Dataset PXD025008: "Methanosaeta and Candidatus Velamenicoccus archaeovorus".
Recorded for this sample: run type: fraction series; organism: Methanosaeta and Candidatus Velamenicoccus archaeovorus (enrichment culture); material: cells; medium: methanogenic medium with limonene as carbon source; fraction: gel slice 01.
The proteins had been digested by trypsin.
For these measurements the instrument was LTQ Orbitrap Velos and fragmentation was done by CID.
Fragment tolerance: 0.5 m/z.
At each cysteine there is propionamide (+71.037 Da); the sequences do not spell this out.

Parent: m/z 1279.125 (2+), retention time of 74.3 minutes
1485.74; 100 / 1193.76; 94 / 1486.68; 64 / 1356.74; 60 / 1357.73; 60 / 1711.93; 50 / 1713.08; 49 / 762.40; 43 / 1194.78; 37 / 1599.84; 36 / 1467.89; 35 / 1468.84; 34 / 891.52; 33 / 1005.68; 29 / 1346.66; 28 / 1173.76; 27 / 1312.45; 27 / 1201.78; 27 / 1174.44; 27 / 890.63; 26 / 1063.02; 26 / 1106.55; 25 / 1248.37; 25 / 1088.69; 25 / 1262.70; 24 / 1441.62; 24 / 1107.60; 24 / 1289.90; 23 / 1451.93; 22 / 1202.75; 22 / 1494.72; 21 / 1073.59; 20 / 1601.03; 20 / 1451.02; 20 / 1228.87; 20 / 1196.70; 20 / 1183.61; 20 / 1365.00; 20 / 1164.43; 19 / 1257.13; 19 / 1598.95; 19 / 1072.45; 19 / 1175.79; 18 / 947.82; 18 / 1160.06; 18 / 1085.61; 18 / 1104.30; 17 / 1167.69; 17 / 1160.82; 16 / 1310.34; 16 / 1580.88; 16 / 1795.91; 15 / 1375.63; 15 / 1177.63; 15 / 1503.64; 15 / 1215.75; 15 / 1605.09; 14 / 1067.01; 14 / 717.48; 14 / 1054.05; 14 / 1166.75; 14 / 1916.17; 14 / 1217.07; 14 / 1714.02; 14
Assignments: 762.40 = y6 | 890.63 = y8 | 1005.68 = y9 | 1106.55 = y10 | 1193.76 = y11 | 1356.74 = y12 | 1485.74 = y13 | 1598.95 = y14 | 1711.93 = y15 | 1072.45 = b10 | 1201.78 = b11 | 1451.93 = b13 | 1795.91 = b17 | 1088.69 = y10-H2O | 1580.88 = y14-H2O | 1183.61 = b11-H2O | 1346.66 = b12-H2O | 1194.78 = y11 13C | 1202.75 = b11 13C | 1357.73 = y12 13C | 1486.68 = y13 13C | 1713.08 = y15 13C
Top candidate: GYVNPDSLLLEYSTDGATWNTIK
Estimated probability: 0.90
Modified residues: none | Chemical formula: C115H173N27O39 | Intensity explained: 50% | Backbone bonds with an ion: 9 of 22 | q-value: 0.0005 | Observed mass: 2556.235 Da | Residues the ladder does not order: G1-L8, G16-A17, T18-K23